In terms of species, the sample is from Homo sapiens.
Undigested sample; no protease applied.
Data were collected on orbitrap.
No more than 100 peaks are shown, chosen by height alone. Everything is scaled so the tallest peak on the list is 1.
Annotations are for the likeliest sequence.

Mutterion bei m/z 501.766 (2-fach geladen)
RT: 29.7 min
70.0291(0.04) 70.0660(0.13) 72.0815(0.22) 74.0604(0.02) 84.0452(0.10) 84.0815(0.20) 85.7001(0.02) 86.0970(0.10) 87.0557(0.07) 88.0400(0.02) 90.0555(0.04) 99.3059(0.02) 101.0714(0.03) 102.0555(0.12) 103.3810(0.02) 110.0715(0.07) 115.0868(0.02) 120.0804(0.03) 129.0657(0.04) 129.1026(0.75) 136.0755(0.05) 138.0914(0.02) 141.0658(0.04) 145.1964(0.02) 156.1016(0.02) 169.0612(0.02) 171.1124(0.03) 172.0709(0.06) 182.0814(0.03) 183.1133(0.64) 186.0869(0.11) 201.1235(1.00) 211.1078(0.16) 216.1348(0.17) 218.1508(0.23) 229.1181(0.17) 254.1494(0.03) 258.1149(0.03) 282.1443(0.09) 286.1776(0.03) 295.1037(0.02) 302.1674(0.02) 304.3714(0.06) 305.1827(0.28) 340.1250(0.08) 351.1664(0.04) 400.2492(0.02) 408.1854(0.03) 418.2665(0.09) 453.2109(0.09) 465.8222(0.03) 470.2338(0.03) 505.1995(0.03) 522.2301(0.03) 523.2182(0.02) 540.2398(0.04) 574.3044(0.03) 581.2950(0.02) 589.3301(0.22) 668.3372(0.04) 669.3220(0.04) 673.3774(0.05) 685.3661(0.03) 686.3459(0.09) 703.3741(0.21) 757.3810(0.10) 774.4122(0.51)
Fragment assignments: 90.0555 (y1), 218.1508 (y2), 305.1827 (y3), 418.2665 (y4), 589.3301 (y6), 703.3741 (y7), 774.4122 (y8), 229.1181 (b2), 685.3661 (y7-H2O), 686.3459 (y7-NH3), 757.3810 (y8-NH3), 211.1078 (b2-H2O), 282.1443 (b3-H2O), 453.2109 (b5-H2O), 102.0555 (a1), 201.1235 (a2), 171.1124 (internal VA), 172.0709 (internal NG), 186.0869 (internal AN), 216.1348 (internal SK), 72.0815 (immonium V), 84.0452 (immonium E-H2O), 84.0815 (immonium K-NH3), 86.0970 (immonium L/I), 87.0557 (immonium N)
Suggested sequence: EVANGNLSKA (0.99)
Formula: C41H71N13O16 | Explained intensity: 62% | Backbone bonds with an ion: 7 of 9 | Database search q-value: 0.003 | Source protein: Myosin-14 (MYH14, Q7Z406) | Position in protein: 1733-1742 | Taxon: Homo sapiens | Observed mass: 1001.517 Da